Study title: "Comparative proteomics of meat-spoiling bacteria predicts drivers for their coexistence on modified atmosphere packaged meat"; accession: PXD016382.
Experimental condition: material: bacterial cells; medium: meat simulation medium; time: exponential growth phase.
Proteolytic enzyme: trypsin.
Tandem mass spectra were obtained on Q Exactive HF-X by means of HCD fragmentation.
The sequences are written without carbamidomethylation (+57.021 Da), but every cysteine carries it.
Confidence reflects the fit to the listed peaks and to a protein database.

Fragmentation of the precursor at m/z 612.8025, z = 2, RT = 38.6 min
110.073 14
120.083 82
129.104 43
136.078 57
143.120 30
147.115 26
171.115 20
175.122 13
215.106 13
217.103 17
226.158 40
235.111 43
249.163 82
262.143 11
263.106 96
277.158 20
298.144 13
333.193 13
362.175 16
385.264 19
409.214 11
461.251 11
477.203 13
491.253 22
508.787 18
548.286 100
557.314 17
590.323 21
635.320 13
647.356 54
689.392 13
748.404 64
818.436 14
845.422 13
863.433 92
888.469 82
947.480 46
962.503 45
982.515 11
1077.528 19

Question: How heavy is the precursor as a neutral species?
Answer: With 1.00728 as the proton mass, (m/z − 1.00728) × 2 = 1223.590 Da.

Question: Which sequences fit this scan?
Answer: FDVDTVSQTGR (prob. 99%)

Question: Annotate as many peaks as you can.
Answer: y_5 548.29, b_2 263.11, y_8 863.43, immonium F 120.08, y_7 748.40, y_6 647.36, y_9 962.50, a_2 235.11, y_10 1077.53, b_3 362.18, internal-DV 215.11, y_3 333.19, y_1 175.12, y_8-H2O 845.42, b_4 477.20, y_4 461.25
Likely also present: YIEEVVGSEAK (2+), giving y_1 147.12, b_2 277.16, y_5 491.25, y_6 590.32, y_7 689.39, y_8 818.44, y_9 947.48